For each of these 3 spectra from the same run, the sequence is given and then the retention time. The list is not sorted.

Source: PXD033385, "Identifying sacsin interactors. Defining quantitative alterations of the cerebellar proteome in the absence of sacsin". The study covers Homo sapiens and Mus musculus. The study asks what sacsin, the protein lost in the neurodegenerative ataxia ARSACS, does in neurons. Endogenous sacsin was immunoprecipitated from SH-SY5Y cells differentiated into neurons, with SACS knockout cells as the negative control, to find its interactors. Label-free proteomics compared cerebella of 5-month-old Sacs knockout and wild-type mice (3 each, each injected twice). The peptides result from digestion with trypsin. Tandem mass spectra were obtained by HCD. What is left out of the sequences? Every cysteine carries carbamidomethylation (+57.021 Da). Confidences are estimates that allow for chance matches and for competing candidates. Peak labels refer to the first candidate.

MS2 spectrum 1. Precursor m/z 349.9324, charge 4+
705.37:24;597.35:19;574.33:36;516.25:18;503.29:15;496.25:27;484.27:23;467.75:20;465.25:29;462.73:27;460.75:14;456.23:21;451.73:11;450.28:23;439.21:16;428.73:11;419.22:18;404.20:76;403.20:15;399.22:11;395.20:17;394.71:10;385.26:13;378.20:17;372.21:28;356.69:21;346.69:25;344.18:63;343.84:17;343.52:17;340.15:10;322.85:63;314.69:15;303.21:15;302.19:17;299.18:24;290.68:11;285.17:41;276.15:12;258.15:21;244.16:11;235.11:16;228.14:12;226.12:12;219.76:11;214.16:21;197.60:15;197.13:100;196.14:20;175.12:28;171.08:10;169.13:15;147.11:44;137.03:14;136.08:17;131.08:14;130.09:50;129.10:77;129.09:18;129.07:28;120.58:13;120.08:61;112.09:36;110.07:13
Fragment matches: y1 (147.11) | y2 (303.21) | y3 (450.28) | y4 (597.35) | y4²⁺ (299.18) | y5²⁺ (356.69) | b2 (285.17) | b3 (399.22) | b4 (456.23) | y1-H2O (129.10) | y1-NH3 (130.09) | y7-NH3²⁺ (462.73) | b4-NH3 (439.21) | imm R-NH3 (112.09) | imm F (120.08)
Suggested sequence: RQNGQTDFFRK, probability 99%
Recorded at 21.2 min

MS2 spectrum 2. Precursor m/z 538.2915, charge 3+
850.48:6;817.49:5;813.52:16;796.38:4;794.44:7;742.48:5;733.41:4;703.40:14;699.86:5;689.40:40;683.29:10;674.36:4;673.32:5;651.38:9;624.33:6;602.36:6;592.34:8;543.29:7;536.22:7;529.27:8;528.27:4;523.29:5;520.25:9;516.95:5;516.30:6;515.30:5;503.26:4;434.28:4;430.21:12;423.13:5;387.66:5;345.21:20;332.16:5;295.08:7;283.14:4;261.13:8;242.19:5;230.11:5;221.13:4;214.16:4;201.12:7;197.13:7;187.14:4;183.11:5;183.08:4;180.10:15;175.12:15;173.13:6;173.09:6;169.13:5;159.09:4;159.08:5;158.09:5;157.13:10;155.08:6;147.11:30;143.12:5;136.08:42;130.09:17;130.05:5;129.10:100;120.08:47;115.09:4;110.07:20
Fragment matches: y1 (147.11) | y6 (592.34) | y7 (689.40) | y7²⁺ (345.21) | y8 (817.49) | y13²⁺ (733.41) | b2 (295.08) | b3 (423.13) | b4 (536.22) | b5 (683.29) | b6 (796.38) | y1-H2O (129.10) | y1-NH3 (130.09) | y2-H2O (242.19) | y12-NH3²⁺ (651.38) | precursor-CH4SO³⁺ (516.95) | internal PGGA (283.14) | internal PGGAF (430.21) | internal PGGAFI (543.29) | imm F (120.08)
Suggested sequence: M(ox)M(ox)QIFIKPGGAFIK, probability 99%
Recorded at 46.0 min

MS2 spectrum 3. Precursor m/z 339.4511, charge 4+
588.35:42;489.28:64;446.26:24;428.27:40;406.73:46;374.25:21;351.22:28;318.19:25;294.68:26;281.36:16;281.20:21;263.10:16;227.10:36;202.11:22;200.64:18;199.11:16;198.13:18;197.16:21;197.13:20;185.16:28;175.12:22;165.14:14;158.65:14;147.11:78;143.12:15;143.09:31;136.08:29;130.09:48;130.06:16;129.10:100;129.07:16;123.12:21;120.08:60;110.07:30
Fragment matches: y1 (147.11) | y3 (374.25) | y4 (489.28) | y5 (588.35) | y5²⁺ (294.68) | y6²⁺ (351.22) | b3 (428.27) | y1-H2O (129.10) | y1-NH3 (130.09) | y7-H2O²⁺ (406.73)
Suggested sequence: KWLPELVDRAK, probability 99%
Recorded at 37.6 min